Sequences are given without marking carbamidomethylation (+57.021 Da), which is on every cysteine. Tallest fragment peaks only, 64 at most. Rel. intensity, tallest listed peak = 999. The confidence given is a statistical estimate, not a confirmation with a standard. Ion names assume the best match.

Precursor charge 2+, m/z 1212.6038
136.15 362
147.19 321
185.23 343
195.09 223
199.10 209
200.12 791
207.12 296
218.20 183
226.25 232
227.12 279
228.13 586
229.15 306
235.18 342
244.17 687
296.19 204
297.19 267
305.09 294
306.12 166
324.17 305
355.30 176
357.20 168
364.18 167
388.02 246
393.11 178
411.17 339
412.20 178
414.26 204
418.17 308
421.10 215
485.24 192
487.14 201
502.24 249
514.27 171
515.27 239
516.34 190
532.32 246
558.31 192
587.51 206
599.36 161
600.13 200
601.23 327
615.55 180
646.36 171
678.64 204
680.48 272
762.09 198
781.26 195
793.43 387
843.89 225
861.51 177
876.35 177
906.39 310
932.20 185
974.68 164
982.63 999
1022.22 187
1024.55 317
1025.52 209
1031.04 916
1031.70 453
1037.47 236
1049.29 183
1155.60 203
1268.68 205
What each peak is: y1 +K 147.19 | y2 +P 244.17 | y3 +L 357.20 | y4 +G 414.26 | y5 +T 515.27 | y9 861.51 | y10 +Y 1024.55 | y11 +M 1155.60 | y12 +I 1268.68 | y19^2 982.63 | y20^2 +P 1031.04 | b2 +YA 235.18 | b3 +E 364.18 | b5 +PP 558.31 | y2-18 226.25 | y2-17 227.12 | y6-17 599.36 | a2 207.12
Candidate: YAEPPPESTAIIMYTSGTTGLPK (99%)
Modified residues: none; Molecular formula: C109H170N24O36S; Intensity explained: 34%; Cleavages seen: 13 of 22; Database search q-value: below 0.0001; Protein: Acyl-CoA synthase (MSMEG_5114, A0R2H4); Residues: 124-146; Order not shown by the fragments: Y1-A2, P6-I11, T15-T18

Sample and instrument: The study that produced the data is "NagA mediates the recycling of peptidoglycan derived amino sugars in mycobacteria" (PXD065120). The sample analysed here came from Mycolicibacterium smegmatis. Experimental condition: material: whole cells; medium: Middlebrook 7H9; time: mid-exponential phase (OD600 0.8); genotype: nagA deletion mutant. The proteins had been digested by trypsin. The peptides were measured on Orbitrap Fusion. Fragment masses are of low resolution, good to about 0.5 m/z.